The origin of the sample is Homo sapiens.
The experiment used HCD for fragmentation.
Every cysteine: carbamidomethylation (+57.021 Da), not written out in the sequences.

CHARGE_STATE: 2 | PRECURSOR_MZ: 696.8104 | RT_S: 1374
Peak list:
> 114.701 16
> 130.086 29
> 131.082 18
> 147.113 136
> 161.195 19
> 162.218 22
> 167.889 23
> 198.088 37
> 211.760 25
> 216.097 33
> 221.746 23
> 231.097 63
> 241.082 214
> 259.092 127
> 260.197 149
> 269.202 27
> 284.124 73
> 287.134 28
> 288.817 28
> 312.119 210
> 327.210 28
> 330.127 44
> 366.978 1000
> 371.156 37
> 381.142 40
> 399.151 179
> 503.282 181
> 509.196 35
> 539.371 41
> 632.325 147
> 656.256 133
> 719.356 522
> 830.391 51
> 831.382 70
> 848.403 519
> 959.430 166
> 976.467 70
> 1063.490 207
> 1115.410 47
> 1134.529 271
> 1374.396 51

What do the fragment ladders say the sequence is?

Precursor m/z = 696.8104, charge = 2+, neutral mass = 1391.606 Da.

The y series goes from the C-terminus, and its starting value is water plus a proton (19.018):
y1 147.113: +128.095 = K
y2 260.197: +113.084 = L/I
y4 503.282: +243.085 = possibly D + Q, or E + N, or G + W
y5 632.325: +129.043 = E
y6 719.356: +87.031 = S
y7 848.403: +129.047 = E
y8 976.467: +128.064 = Q
y9 1063.490: +87.023 = S
y10 1134.529: +71.039 = A
From: last y ion; to: whole peptide (MH+); difference: 258.08 = tentatively E + E

b ions read from the N-terminal end; the starting point is a proton (1.007):
b2 259.092: +258.085 = tentatively E + E
b3 330.127: +71.035 = A

Combined: <258.085>ASQESE<243.085>LK. These steps give only the mass of each gap. Leu and Ile weigh the same, so both are written L.

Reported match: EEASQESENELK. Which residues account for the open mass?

The gap of 258.085 is EE, calculated 258.085.
The gap of 243.085 is NE, calculated 243.086.
The peptide's calculated mass is 1391.605 Da.

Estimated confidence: 99%
Annotated peaks: 130.086 y1-NH3, 147.113 y1, 198.088 int SQ-H2O, 216.097 int SQ, 231.097 a2, 241.082 b2-H2O, 259.092 b2, 260.197 y2, 287.134 int ASQ, 312.119 b3-H2O, 330.127 b3, 399.151 b4-H2O, 503.282 y4, 632.325 y5, 656.256 b6-H2O, 719.356 y6, 830.391 y7-H2O, 848.403 y7, 959.430 y8-NH3, 976.467 y8, 1063.490 y9, 1115.410 b10-H2O, 1134.529 y10